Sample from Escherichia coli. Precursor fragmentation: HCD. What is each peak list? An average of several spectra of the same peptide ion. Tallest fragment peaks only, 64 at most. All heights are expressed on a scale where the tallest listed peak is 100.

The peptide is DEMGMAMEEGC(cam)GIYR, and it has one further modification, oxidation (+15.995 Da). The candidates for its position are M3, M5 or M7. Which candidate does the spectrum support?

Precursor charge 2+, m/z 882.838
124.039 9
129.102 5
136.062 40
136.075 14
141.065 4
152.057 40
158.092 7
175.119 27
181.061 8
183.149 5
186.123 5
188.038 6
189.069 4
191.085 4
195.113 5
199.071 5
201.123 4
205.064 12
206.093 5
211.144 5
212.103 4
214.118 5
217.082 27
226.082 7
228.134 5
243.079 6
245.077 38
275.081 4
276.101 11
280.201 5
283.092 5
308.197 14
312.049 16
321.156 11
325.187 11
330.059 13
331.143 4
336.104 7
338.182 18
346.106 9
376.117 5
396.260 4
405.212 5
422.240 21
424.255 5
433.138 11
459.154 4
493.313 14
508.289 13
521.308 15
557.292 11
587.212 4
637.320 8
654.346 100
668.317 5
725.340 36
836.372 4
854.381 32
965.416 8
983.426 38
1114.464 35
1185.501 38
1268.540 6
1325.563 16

The fragment evidence, b3 at 376.117 and b4 at 433.138, agrees with M5 but not with M3. y9 at 1114.464 and y10 at 1185.501 can be explained by M5 but not by M7. Result: site M5, DEMGM(ox)AMEEGC(cam)GIYR.

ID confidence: firm, 99%
Peak identities: 136.075 (imm(Y)) | 158.092 (y1-NH3) | 175.119 (y1) | 189.069 (int MG) | 205.064 (int GM(ox)) | 217.082 (a2) | 245.077 (b2) | 275.081 (int GC(cam)G) | 276.101 (int GM(ox)A) | 321.156 (y2-NH3) | 331.143 (int C(cam)GI) | 336.104 (int MGM(ox)) | 338.182 (y2) | 376.117 (b3) | 433.138 (b4) | 508.289 (y4) | 587.212 (b6-CH4SO) | 668.317 (y5) | 725.340 (y6) | 836.372 (y7-H2O) | 854.381 (y7) | 965.416 (y8-H2O) | 983.426 (y8) | 1114.464 (y9) | 1185.501 (y10) | 1268.540 (y11-CH4SO) | 1325.563 (y12-CH4SO)